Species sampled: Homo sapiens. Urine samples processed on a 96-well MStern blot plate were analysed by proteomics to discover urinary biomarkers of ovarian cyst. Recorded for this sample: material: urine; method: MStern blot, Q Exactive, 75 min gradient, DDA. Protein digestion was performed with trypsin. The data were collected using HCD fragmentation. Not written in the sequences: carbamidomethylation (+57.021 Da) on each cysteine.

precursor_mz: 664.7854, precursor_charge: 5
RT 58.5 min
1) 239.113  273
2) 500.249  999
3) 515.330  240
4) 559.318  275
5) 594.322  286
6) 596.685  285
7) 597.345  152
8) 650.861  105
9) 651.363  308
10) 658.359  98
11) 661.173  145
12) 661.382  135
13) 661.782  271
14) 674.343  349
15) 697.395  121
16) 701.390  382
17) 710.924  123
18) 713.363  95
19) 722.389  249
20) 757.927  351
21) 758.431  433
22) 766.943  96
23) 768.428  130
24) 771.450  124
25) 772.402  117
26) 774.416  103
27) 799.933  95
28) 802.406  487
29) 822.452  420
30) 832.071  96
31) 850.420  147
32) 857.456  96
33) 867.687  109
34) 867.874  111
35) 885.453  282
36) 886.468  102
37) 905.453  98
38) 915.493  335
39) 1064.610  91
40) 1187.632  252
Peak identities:
* 559.32 = y(5)
* 674.34 = y(6)
* 802.41 = y(7)
* 915.49 = y(8)
* 1187.63 = y(11)
* 594.32 = y(11)²⁺
* 650.86 = y(12)²⁺
* 701.39 = y(13)²⁺
* 757.93 = y(14)²⁺
* 822.45 = y(15)²⁺
* 239.11 = b(2)
* 710.92 = b(12)²⁺
* 661.17 = precursor-H2O⁵⁺
* 661.38 = precursor-NH3⁵⁺
* 758.43 = y(14)²⁺+i
Peptide: HTLSKKELKELIQKELTIGSKLQDAEIAR (probable, 90%)
Theoretical neutral mass: 3318.8875 Da
Matched intensity: 49%
Backbone bonds with an ion: 11 of 28
Protein match: Protein S100-A6 (S100A6, P06703)
Protein's organism: Homo sapiens
Observed mass: 3318.891 Da